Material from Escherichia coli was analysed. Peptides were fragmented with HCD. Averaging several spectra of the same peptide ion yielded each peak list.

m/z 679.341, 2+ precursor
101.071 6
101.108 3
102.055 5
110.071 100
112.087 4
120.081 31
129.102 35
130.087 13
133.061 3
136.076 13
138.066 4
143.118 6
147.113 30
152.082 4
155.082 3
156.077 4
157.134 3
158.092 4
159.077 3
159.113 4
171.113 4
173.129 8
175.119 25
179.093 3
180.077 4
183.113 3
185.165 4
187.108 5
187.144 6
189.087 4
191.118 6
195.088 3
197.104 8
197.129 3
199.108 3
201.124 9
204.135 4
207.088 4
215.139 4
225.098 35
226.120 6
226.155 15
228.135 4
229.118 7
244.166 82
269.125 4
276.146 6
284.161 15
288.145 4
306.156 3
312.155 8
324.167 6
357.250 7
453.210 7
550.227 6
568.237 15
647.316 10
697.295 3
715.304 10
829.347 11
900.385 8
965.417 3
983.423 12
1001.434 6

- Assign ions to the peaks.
  imm K 101.11
imm E 102.06
imm H 110.07
imm F 120.08
y1-H2O 129.10
y1-NH3 130.09
y1 147.11
int. SV-CO 159.11
int. SV 187.11
int. TL-CO 187.14
a2 197.10
int. TL-H2O 197.13
int. VE-CO 201.12
b2-H2O 207.09
int. TL 215.14
b2 225.10
y2-H2O 226.16
int. VE 229.12
y2 244.17
b3-H2O 306.16
b3 324.17
y3 357.25
b4 453.21
b5-H2O 550.23
b5 568.24
b6-H2O 697.30
b6 715.30
b7 829.35
b8 900.39
b9-H2O 983.42
b9 1001.43

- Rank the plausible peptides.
  #1 HSVEDFNATLPK (very high, 99%)

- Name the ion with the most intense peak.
  m/z 110.071 is labelled imm H, which refers to the immonium ion of histidine.